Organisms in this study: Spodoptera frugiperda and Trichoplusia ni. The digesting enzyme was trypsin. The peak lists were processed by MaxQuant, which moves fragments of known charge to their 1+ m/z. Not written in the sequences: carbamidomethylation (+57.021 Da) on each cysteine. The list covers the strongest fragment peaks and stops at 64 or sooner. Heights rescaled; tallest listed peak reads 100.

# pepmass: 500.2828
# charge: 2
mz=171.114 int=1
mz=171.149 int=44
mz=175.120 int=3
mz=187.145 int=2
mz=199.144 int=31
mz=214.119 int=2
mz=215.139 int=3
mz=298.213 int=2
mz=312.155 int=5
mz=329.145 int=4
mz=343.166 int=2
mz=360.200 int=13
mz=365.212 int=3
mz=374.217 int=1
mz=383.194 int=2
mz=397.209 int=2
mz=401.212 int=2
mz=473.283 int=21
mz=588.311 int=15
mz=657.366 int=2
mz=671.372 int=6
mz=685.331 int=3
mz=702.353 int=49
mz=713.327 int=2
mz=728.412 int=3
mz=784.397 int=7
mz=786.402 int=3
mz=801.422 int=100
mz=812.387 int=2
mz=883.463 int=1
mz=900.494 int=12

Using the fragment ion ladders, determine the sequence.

With a charge of 2+, the precursor at m/z 500.2828 amounts to 998.551 Da as a neutral molecule.

Start at 19.018 (water plus a proton) and follow the y series from the C-terminus:
y1 175.120: +156.102 = R
y ion 360.200: +185.080 = tentatively A + N, or G + Q, order unknown
y ion 473.283: +113.083 = L/I
y ion 588.311: +115.028 = D
y ion 702.353: +114.042 = N
y ion 801.422: +99.069 = V
y ion 900.494: +99.072 = V
Subtracting the last y ion from MH+: 99.06 = V

b series | from N-terminus | start H+ (1.007):
b2 199.144: +198.137 = tentatively V + V
b3 298.213: +99.069 = V

These singly charged ions give only part of the sequence: VVVNDL[185.080 Da]R. Any L could be I.

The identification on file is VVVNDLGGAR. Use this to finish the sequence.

185.080 Da is GGA, whose residues add up to 185.080.
The whole peptide comes to 998.551 Da, against 998.551 measured.

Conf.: 99%
Ion assignments: 175.12 is y1, 360.20 is y4, 473.28 is y5, 588.31 is y6, 702.35 is y7, 801.42 is y8, 401.21 is y8++, 900.49 is y9, 199.14 is b2, 298.21 is b3, 685.33 is y7-NH3, 784.40 is y8-NH3, 883.46 is y9-NH3, 171.15 is a2, 171.11 is int. LG, 214.12 is int. VN, 329.15 is int. VND